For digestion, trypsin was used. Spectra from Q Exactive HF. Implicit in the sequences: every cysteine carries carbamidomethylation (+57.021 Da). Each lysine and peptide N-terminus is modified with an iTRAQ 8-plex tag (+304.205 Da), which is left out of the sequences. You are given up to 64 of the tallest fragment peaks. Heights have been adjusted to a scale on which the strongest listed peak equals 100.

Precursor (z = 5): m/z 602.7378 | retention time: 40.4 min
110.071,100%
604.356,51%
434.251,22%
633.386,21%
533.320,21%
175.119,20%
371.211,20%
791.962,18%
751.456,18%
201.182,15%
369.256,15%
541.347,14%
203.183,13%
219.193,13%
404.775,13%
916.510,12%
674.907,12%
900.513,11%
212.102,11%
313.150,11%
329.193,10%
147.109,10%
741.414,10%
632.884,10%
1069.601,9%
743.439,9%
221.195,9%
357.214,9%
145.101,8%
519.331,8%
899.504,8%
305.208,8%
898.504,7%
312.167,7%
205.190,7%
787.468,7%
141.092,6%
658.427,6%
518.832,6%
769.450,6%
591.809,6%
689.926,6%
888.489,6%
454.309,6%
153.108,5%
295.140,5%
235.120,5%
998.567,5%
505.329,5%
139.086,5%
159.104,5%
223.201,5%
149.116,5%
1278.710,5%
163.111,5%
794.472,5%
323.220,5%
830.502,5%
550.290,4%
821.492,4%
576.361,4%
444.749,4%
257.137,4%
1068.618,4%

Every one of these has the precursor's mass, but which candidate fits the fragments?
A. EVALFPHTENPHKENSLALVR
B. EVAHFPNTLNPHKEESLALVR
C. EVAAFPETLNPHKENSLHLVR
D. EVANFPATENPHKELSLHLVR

B
b and y ion matches: 5 for A, 15 for B, 4 for C and 4 for D.

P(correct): 99%
Annotation: {"110.071": "Imm-H", "175.119": "y1", "212.102": "internal PN", "235.120": "internal PH", "295.140": "internal PNT-18", "313.150": "internal PNT", "371.211": "b4^2", "434.251": "b1", "444.749": "b5^2", "505.329": "a2", "533.320": "b2", "550.290": "b7^2", "576.361": "a3", "591.809": "b8-18^2", "604.356": "b3", "658.427": "y6", "674.907": "y9^2", "741.414": "b4", "743.439": "y10^2", "769.450": "y7-18", "787.468": "y7", "791.962": "y11^2", "888.489": "b5", "898.504": "y8-18", "899.504": "y8-18 isotope", "916.510": "y8"}